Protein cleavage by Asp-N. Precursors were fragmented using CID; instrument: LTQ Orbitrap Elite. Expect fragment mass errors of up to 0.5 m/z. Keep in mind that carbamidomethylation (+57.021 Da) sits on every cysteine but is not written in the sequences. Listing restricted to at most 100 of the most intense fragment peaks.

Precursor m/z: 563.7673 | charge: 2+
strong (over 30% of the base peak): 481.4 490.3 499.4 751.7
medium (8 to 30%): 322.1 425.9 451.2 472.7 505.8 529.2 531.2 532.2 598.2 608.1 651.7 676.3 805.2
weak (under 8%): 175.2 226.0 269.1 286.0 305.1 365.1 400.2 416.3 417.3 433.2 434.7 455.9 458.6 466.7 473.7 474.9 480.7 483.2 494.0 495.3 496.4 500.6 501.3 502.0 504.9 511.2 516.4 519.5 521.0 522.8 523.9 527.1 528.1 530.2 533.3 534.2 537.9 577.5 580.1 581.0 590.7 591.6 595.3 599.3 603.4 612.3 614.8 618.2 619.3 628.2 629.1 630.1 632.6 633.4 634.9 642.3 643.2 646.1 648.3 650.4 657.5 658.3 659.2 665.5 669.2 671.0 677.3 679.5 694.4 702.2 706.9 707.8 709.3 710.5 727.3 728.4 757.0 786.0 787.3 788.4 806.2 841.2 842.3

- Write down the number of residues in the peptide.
  8 residues in total.

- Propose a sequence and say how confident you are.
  {"ERNEFERF": "99%"}

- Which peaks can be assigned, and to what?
  269.1 is b2-NH3; 286.0 is b2; 305.1 is y2-NH3; 322.1 is y2; 400.2 is b3; 451.2 is y3; 481.4 is b7²⁺; 490.3 is y7-H2O²⁺; 499.4 is y7²⁺; 511.2 is b4-H2O; 529.2 is b4; 530.2 is b4 iso1; 598.2 is y4; 599.3 is y4 iso1; 658.3 is b5-H2O; 676.3 is b5; 677.3 is b5 iso1; 709.3 is y5-H2O; 727.3 is y5; 787.3 is b6-H2O; 788.4 is b6-H2O iso1; 805.2 is b6; 806.2 is b6 iso1

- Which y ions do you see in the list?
  y2, y3, y4, y5 and y7.

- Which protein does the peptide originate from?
  Phosphomannomutase (pmm1, Q9UTJ2), residues 150 to 157.

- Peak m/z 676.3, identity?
  At m/z 676.3 the ion is b5, which denotes the first 5 residues (ERNEF), charge 1+.